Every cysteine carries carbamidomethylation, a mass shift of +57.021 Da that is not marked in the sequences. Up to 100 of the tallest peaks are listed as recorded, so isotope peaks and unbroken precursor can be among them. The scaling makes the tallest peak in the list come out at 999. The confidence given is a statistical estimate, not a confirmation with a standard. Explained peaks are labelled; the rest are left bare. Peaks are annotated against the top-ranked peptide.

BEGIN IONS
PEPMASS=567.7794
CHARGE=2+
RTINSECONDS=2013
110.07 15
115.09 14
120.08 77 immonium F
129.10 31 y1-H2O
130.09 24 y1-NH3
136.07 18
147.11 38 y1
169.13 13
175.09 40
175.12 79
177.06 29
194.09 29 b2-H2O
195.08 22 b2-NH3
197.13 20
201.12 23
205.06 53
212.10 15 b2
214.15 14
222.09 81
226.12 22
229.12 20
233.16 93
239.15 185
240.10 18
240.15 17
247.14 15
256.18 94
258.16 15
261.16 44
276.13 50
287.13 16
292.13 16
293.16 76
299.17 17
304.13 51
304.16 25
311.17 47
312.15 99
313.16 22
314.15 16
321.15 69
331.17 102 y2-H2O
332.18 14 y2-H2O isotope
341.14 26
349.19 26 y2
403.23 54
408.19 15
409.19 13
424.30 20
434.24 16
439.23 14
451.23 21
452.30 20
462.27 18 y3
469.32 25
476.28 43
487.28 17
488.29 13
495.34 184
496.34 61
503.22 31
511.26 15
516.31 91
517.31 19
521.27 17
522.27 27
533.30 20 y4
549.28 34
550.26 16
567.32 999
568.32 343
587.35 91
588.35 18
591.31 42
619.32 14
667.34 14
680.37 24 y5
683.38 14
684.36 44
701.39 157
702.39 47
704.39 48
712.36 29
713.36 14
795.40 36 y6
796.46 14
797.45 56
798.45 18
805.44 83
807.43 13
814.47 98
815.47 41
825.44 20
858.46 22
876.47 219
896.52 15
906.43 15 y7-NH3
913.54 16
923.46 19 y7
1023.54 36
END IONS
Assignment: NPQDFALW(ox)K, probability 0.40

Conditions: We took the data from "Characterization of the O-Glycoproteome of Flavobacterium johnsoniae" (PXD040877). The biological material was derived from Flavobacterium johnsoniae UW101. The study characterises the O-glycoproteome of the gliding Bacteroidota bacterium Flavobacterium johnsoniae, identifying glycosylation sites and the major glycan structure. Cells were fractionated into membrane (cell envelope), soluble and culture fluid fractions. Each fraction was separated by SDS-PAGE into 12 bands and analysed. Recorded for this sample: strain: UW101; material: soluble fraction; extract: SDS-PAGE gel bands, trypsin digest. Digestion: trypsin. The spectra were recorded on Orbitrap Fusion Lumos.